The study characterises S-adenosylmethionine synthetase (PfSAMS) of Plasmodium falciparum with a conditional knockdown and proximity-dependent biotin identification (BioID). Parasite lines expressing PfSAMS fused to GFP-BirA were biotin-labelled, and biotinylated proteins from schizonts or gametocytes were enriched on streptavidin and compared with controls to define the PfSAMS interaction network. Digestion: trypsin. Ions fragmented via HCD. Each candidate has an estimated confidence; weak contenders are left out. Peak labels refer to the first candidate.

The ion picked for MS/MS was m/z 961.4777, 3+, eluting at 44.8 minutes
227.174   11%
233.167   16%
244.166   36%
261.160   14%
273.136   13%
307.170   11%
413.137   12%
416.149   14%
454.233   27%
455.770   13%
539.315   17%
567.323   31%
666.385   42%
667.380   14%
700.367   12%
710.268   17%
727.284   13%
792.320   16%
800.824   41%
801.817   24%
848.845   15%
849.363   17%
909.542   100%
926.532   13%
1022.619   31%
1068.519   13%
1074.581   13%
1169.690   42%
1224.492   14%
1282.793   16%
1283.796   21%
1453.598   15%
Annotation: {"233.167": "int FL-CO", "244.166": "y2", "261.160": "int FL", "454.233": "int PLNE", "666.385": "int PLNELV", "727.284": "b13++", "792.320": "b14-NH3++", "800.824": "b14++", "848.845": "b15-NH3++", "909.542": "y8", "1022.619": "y9", "1169.690": "y10", "1224.492": "b11", "1282.793": "y11", "1283.796": "y11 isotope"}
Peptide call: NNHSTNQQNDADNFLFIPLNELVPK
Match confidence: 90%
Theoretical neutral mass: 2881.3995 Da; Mass error: +4.1 ppm; Intensity explained: 63%; Bonds covered: 7 of 24; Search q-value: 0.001; Neutral mass: 2881.411 Da; Order taken from the database: N1-A11, D12-N13, P18-V23, P24-K25